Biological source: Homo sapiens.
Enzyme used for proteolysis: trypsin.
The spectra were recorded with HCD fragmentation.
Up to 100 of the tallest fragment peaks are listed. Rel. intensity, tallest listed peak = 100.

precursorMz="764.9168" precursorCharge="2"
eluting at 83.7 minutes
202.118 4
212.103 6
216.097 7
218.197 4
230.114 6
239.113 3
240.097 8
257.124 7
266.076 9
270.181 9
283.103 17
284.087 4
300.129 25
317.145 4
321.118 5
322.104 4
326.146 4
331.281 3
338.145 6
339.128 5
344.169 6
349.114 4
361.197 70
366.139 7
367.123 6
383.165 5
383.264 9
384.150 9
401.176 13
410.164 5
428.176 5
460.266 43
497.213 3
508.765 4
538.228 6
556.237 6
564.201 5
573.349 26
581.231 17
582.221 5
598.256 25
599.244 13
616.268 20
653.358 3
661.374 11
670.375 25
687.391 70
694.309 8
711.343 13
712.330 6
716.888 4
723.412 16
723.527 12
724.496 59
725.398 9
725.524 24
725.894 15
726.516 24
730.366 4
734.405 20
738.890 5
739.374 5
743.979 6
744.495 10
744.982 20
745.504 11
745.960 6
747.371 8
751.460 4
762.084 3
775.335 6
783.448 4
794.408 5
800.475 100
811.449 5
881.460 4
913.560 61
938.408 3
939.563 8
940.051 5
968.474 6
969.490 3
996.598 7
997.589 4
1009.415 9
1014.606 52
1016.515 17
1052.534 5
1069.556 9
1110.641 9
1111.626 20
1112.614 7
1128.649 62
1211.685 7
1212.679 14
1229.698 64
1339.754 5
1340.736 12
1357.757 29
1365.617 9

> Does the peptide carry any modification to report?
Yes. Modification list: carbamylation on the N-terminus.

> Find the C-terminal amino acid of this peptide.
Arginine, written R.

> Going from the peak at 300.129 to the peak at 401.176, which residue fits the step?
Difference 101.047, in line with threonine (T) (residue mass 101.048).

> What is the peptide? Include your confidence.
[Carbamyl]-QQTNTLLNLVWR
Estimated confidence: confident
Next best: n/a

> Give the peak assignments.
202.118 internal QT-CO, 212.103 internal QT-H2O, 216.097 internal TN, 230.114 internal QT, 283.103 b2-NH3, 300.129 b2, 317.145 internal TNT, 344.169 y2-NH3, 361.197 y2, 383.165 b3-H2O, 384.150 b3-NH3, 401.176 b3, 460.266 y3, 497.213 b4-H2O, 573.349 y4, 598.256 b5-H2O, 599.244 b5-NH3, 616.268 b5, 687.391 y5, 711.343 b6-H2O, 712.330 b6-NH3, 783.448 y6-NH3, 800.475 y6, 913.560 y7, 996.598 y8-H2O, 997.589 y8-NH3, 1014.606 y8, 1052.534 b9-NH3, 1069.556 b9, 1110.641 y9-H2O, 1111.626 y9-NH3, 1128.649 y9, 1211.685 y10-H2O, 1212.679 y10-NH3, 1229.698 y10, 1339.754 y11-H2O, 1340.736 y11-NH3, 1357.757 y11

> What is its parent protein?
Ubiquitin-protein ligase E3C (UBE3C, Q15386), residues 403 to 414.

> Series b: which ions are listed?
b2, b3, b5 and b9.

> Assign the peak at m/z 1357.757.
Peak at m/z 1357.757, assigned y11: the last 11 residues (QTNTLLNLVWR), charge 1+.

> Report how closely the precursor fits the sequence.
The calculated m/z is 764.9152, so the error is +2.1 ppm.